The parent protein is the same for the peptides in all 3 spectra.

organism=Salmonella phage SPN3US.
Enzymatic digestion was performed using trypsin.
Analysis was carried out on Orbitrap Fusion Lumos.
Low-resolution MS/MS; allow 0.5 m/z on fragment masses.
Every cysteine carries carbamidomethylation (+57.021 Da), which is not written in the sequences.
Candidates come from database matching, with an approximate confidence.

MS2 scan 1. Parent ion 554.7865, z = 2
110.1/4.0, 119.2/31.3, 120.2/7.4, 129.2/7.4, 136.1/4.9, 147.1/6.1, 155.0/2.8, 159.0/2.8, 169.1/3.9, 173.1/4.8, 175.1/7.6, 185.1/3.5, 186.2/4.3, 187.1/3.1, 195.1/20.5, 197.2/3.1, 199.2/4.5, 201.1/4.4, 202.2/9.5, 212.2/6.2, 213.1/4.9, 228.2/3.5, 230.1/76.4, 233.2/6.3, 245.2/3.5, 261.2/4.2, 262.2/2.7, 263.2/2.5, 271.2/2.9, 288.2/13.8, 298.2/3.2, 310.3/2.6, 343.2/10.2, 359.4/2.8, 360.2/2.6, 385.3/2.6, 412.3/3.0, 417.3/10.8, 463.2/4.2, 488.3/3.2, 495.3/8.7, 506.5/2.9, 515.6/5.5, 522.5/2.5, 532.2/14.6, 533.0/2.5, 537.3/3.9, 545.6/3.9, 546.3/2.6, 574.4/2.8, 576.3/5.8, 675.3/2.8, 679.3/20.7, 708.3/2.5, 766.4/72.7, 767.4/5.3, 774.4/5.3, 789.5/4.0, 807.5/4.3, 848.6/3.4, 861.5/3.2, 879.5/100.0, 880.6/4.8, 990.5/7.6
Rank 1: TQLSFDELR, probability 0.99
Matched peaks:
  879.5 y7
  230.1 b2
  766.4 y6
  679.3 y5
  532.2 y4
  288.2 y2
  417.3 y3
  343.2 b3
  202.2 a2
  495.3 y8-H2O++
  990.5 y8-NH3
  175.1 y1
  212.2 b2-H2O
  767.4 y6 13C
  880.6 y7 13C
  861.5 y7-H2O
  412.3 b4-H2O
  271.2 y2-NH3
  675.3 b6-NH3
  533.0 y4 13C

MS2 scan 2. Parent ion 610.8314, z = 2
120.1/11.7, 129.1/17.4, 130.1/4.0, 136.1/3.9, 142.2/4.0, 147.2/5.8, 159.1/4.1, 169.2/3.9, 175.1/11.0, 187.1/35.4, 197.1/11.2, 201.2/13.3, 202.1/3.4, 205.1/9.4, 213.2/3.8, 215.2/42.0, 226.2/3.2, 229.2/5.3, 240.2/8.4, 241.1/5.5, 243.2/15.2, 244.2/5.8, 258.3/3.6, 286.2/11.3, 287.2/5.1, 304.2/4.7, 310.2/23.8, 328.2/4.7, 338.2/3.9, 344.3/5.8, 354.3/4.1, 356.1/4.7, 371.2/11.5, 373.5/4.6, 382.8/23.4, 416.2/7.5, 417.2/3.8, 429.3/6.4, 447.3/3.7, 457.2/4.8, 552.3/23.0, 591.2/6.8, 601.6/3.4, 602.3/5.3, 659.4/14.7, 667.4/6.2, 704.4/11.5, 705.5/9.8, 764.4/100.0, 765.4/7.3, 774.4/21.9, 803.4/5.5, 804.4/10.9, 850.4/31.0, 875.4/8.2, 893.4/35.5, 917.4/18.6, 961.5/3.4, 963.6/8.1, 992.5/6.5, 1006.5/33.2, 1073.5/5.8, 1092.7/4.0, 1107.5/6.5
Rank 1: LTIEPDTLYR, probability 0.99
Matched peaks:
  764.4 y6
  215.2 b2
  893.4 y7
  187.1 a2
  1006.5 y8
  310.2 b3-H2O
  382.8 y6++
  552.3 y4
  197.1 b2-H2O
  175.1 y1
  875.4 y7-H2O
  765.4 y6 13C
  1107.5 y9
  429.3 a4
  667.4 y5
  457.2 b4
  328.2 b3
  136.1 immonium Y
  338.2 y2
  447.3 y7++

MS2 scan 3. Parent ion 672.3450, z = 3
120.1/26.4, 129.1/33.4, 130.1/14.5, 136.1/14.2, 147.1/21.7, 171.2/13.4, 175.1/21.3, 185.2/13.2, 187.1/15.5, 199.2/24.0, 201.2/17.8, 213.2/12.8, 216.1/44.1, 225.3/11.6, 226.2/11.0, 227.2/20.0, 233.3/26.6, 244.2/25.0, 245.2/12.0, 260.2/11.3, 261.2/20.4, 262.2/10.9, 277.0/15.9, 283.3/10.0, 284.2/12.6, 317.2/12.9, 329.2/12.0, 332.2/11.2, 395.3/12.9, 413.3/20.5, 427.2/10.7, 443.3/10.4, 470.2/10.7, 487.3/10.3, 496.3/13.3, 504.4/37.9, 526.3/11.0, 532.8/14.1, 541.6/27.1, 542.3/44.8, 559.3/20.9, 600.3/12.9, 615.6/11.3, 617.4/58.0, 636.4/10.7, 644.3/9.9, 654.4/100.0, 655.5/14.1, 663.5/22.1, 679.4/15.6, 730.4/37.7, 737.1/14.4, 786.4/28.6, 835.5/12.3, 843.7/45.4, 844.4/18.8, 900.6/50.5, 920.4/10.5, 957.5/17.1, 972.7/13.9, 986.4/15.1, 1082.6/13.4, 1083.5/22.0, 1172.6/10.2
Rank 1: TNLDVDRNDELIINNTR, probability 0.99
Matched peaks:
  617.4 y5
  900.6 y15++
  843.7 y7 or y14++
  216.1 b2
  504.4 y4
  730.4 y6
  786.4 y13++ or a7
  175.1 y1
  957.5 y16++
  679.4 y11++
  737.1 y12++
  972.7 y8
  600.3 y5-NH3
  329.2 b3
  526.3 b5-NH3
  427.2 b4-NH3
  1172.6 b10

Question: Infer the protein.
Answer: Putative virion structural protein 2 (SPN3US_0048, G5DEE1).

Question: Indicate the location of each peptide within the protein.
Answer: TQLSFDELR (360-368), LTIEPDTLYR (456-465), TNLDVDRNDELIINNTR (614-630).

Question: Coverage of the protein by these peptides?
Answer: 36 of 986 residues, which is 4%.